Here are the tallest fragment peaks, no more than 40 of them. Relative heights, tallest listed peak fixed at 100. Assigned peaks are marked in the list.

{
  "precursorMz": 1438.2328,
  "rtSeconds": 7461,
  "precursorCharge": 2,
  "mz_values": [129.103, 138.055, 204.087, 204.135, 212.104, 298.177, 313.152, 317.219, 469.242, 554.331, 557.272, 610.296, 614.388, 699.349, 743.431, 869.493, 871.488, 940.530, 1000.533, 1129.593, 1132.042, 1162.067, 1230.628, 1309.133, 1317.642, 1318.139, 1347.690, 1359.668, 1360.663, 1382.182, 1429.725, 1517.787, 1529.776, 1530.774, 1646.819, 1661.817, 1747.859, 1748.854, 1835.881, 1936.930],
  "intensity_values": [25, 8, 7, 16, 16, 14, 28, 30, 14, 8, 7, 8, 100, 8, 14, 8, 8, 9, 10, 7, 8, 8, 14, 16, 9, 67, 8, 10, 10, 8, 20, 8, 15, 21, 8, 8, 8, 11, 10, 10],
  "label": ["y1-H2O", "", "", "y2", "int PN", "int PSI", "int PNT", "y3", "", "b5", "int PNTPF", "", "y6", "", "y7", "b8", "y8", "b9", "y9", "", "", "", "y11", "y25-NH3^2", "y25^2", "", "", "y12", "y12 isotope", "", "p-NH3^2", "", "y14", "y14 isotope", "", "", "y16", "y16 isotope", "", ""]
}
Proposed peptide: LKPNTPFAATSSMGLETEEQEPSIIGK
Conf.: 99%
Other contenders: nothing close
Modifications: none
Elemental formula: C125H203N31O44S
Calculated mass: 2874.4321 Da
Species: Homo sapiens
Stretches of unproven order: L1-K2, P3-T5, P6-A8, T10-S11, S12-M13, G14-L15, T17-E18, P22-I24, G26-K27

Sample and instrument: The sample is from Homo sapiens. Experimental condition: material: stimulated saliva; extract: LysC and trypsin digest; method: nano-LC C18 reversed phase, Q Exactive HF, top12 DDA HCD. The peptides result from digestion with trypsin. Frag. method: HCD.